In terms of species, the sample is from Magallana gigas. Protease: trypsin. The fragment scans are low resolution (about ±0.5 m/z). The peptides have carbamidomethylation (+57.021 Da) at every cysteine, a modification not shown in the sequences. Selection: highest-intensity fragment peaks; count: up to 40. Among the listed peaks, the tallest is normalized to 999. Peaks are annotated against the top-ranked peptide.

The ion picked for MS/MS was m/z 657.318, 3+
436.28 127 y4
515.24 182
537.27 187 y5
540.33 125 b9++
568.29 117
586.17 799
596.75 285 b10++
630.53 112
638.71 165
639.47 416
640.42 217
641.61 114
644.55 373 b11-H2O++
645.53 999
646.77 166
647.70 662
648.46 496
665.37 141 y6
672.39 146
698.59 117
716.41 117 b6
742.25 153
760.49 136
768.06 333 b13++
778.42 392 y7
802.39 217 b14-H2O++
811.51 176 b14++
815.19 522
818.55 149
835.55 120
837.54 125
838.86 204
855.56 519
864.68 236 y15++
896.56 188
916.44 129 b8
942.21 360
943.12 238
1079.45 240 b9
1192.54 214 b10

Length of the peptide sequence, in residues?
Length: 17 residues.

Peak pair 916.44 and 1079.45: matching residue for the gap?
The gap equals 163.01 and corresponds to tyrosine (Y), which has a residue mass of 163.06.

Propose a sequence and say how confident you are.
LETADWAEYLIQTSDSK
Match probability: 0.99

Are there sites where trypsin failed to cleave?
No missed sites.

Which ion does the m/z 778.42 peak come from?
For m/z 778.42, the assignment is y7: the last 7 residues (IQTSDSK), charge 1+.